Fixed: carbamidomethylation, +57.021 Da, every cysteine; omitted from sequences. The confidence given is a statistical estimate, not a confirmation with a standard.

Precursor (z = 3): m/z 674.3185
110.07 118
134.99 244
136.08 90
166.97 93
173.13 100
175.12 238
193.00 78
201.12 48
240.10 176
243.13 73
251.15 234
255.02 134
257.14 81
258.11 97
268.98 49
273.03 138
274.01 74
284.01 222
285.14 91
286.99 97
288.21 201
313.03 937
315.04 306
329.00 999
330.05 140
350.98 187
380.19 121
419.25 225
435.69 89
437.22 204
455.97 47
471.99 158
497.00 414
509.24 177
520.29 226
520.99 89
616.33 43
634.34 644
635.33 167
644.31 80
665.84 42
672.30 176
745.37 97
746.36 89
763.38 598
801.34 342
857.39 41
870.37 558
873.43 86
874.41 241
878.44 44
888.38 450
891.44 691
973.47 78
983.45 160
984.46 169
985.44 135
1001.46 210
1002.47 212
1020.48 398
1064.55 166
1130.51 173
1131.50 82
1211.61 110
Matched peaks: y1 +R (175.12), y2 +L (288.21), y3 +M (419.25), y4 +T (520.29), y5 +N (634.34), y6 +E (763.38), y7 +Q (891.44), y8 +E (1020.48), b2 +LH (251.15), b3 +E (380.19), b4 +E (509.24), b5 +Y (672.30), b6 +E (801.34), b7 +S (888.38), b8 +L (1001.46), b9 +E (1130.51), y5-H2O (616.33), y6-H2O (745.37), y6-NH3 (746.36), y7-H2O (873.43), y7-NH3 (874.41), y7-H2O 2+ (437.22), y8-H2O (1002.47), b7-H2O (870.37), b7-H2O 2+ (435.69), b8-H2O (983.45), a5 (644.31), a8 (973.47), SL-CO internal (173.13), SL internal (201.12), EQ-H2O internal (240.10), LE internal (243.13), EQ internal (258.11), Imm-H (110.07), Imm-Y (136.08), b8-H2O isotope (984.46)
First choice: LHEEYESLEQENTMLR
Conf.: 99%
Other candidates: none close
Modified residues: none; Calculated mass: 2019.9208 Da; Error: +6.4 ppm; Precursor neutral mass: 2019.934 Da

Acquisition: The analysed material came from Homo sapiens. Enzyme: trypsin. The method of fragmentation was HCD.